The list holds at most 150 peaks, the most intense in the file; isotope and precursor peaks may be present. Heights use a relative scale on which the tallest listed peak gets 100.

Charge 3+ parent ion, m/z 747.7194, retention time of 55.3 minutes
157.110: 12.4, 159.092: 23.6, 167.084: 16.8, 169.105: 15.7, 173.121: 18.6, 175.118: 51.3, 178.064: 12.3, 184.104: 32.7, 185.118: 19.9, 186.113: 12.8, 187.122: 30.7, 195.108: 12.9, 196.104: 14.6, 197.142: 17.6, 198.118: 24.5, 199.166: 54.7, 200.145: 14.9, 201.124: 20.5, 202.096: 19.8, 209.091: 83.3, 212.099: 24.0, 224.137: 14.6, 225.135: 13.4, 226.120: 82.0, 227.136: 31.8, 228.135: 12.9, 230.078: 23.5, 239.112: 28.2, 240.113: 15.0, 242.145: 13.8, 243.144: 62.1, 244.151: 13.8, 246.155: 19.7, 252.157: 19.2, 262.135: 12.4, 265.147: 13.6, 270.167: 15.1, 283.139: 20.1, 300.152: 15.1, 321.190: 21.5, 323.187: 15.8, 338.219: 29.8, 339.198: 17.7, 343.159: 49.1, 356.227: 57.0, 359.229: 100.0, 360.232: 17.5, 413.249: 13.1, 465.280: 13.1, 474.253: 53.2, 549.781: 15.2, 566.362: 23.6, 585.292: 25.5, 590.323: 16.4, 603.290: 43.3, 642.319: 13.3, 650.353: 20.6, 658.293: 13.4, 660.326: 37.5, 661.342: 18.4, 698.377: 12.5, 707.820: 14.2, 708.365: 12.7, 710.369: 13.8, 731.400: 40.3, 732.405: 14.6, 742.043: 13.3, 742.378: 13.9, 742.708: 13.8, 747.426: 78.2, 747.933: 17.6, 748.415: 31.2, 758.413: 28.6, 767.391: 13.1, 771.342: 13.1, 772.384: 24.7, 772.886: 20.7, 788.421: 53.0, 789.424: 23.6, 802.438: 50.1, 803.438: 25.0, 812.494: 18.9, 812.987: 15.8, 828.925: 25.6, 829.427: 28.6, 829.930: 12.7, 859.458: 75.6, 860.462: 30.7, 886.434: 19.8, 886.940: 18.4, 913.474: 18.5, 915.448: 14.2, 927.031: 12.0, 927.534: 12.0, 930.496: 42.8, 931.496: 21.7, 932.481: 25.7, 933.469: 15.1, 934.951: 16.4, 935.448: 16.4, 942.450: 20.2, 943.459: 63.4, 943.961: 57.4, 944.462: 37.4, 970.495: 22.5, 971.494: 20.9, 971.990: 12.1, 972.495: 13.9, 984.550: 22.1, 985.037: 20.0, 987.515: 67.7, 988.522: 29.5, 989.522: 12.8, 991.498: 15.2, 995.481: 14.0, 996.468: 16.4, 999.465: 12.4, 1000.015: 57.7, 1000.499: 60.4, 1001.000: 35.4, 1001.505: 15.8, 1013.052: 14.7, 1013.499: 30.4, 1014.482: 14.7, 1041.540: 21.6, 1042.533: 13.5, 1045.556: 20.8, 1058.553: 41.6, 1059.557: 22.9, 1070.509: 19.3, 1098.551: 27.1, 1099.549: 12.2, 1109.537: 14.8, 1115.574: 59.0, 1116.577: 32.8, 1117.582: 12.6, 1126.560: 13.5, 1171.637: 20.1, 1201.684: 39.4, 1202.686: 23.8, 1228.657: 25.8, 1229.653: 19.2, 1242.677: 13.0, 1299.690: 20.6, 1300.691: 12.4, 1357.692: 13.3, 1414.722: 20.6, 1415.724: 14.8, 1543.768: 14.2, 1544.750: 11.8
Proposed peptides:
1. NKLNDLEDALQQAKED[Carbamidomethyl]LAR, 35%
2. NKLNDLEDALQQAKE[Carbamidomethyl]DLAR, 35%
Precursor neutral mass: 2240.136 Da
Annotated peaks under the best match: 175.12 y1 | 246.16 y2 | 660.33 y5 | 788.42 y6 | 859.46 y7 | 987.52 y8 | 1115.57 y9 | 1228.66 y10 | 1299.69 y11 | 650.35 y11(2+) | 1414.72 y12 | 1543.77 y13 | 772.38 y13(2+) | 828.93 y14(2+) | 886.43 y15(2+) | 943.46 y16(2+) | 243.14 b2 | 356.23 b3 | 585.29 b5 | 698.38 b6 | 942.45 b8 | 1126.56 b10 | 642.32 y5-H2O | 970.50 y8-NH3 | 1098.55 y9-NH3 | 549.78 y9-NH3(2+) | 934.95 y16-NH3(2+) | 991.50 y17-NH3(2+) | 225.14 b2-H2O | 226.12 b2-NH3 | 338.22 b3-H2O | 339.20 b3-NH3 | 995.48 b9-H2O | 996.47 b9-NH3 | 1109.54 b10-NH3 | 742.04 p-NH3(3+) | 228.14 internal-LN | 300.15 internal-DAL | 343.16 internal-LND | 742.38 p-NH3(3+) M+1 | 742.71 p-NH3(3+) M+2 | 772.89 y13(2+) M+1 | 789.42 y6 M+1 | 829.43 y14(2+) M+1 | 829.93 y14(2+) M+2 | 860.46 y7 M+1 | 886.94 y15(2+) M+1 | 935.45 y16-NH3(2+) M+1 | 943.96 y16(2+) M+1 | 944.46 y16(2+) M+2 | 971.49 y8-NH3 M+1 | 972.50 y8-NH3 M+2 | 988.52 y8 M+1 | 989.52 y8 M+2 | 1099.55 y9-NH3 M+1 | 1116.58 y9 M+1 | 1117.58 y9 M+2 | 1229.65 y10 M+1 | 1300.69 y11 M+1 | 1415.72 y12 M+1

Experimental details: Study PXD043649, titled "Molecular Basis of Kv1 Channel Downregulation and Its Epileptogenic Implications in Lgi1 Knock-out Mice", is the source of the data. The sample originates from Mus musculus. Sample details: extract: anti-Kv1.2 immunoprecipitate (CHAPS-solubilised). Protein cleavage by trypsin. Mass spectrometer: Q Exactive.